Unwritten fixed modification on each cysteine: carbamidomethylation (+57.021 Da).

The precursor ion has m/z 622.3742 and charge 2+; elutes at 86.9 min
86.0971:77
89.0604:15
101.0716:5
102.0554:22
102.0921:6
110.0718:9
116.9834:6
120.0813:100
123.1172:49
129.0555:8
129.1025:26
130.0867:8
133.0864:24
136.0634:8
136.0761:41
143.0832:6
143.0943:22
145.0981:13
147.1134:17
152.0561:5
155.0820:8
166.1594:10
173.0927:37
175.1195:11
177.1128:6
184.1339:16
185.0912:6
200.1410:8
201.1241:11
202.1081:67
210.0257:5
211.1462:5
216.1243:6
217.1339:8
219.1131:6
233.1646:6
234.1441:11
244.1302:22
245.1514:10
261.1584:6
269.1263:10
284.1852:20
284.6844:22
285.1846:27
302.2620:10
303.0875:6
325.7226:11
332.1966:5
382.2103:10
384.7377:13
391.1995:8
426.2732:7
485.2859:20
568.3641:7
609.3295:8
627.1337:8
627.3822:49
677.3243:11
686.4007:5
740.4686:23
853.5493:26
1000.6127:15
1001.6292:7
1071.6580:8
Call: TAAFLLPILER
Estimated probability: 0.99
Share of listed intensity explained: 40%; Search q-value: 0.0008; Taxon: Ectocarpus siliculosus
Annotation: L/I immonium = 86.10, E immonium = 102.06, F immonium = 120.08, a2 = 145.10, b2-H2O = 155.08, b2 = 173.09, y1 = 175.12, b3 = 244.13, int. AFL = 332.20, b4 = 391.20, y5 = 627.38, y6 = 740.47, y7 = 853.55, y8 = 1000.61, y9 = 1071.66

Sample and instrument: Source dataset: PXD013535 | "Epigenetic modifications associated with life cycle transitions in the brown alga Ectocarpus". Species: Ectocarpus siliculosus. Conditions of this sample: strain: Ec32; material: histones from isolated nuclei; extract: acid-extracted histones, SDS-PAGE gel band, protease digest. The sample was digested using trypsin. Spectra from Q Exactive HF-X, fragmentation method HCD.